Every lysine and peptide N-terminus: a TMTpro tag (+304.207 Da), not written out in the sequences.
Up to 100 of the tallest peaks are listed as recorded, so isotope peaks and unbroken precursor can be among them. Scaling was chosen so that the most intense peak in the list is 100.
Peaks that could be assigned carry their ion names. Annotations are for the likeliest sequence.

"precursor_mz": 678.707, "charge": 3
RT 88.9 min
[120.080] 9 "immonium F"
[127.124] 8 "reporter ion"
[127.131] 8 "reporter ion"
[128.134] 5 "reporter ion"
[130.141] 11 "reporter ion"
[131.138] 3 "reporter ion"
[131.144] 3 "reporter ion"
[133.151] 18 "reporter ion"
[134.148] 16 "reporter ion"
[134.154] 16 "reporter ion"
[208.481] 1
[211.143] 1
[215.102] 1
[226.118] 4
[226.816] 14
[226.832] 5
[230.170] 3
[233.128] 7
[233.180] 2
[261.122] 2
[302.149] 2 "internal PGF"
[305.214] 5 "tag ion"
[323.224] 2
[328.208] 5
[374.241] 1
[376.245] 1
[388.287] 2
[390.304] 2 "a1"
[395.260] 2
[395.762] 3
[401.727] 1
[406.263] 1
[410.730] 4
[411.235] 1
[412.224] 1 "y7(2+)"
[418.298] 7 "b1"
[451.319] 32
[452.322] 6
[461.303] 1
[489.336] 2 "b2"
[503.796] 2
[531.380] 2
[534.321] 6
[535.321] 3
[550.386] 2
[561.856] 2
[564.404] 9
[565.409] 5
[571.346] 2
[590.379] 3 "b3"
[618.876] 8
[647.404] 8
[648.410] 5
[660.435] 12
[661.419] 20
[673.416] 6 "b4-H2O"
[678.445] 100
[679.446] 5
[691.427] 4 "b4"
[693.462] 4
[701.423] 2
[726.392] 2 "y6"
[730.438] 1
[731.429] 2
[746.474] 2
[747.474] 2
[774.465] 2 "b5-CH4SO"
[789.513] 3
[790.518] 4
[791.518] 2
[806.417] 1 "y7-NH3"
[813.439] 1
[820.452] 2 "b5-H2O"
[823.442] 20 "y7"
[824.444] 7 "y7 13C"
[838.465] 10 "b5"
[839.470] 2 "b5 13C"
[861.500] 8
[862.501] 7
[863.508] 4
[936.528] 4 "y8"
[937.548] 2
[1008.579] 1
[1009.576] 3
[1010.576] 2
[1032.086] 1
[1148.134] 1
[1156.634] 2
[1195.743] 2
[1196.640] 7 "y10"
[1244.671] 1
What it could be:
  IATTM[+15.9949]PYIPGFLSFR (0.99)
Molecular formula: C90[13C]7H149N19[15N]2O24S | Calculated monoisotopic mass: 2033.0981 Da | Matched intensity: 35% | Bond coverage: 8 of 14 | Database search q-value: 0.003 | Measured neutral mass: 2033.099 Da
Likely co-fragmented peptide: TGAIVDFFSPGALK, 3+, precursor 677.73. Ions: y1 451.32, b3 534.32, y2 564.40, b4 647.40, b5 746.47, y5 789.51, b6 861.50

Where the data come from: The proteins had been digested by trypsin. What were the spectra measured on? Orbitrap Fusion Lumos.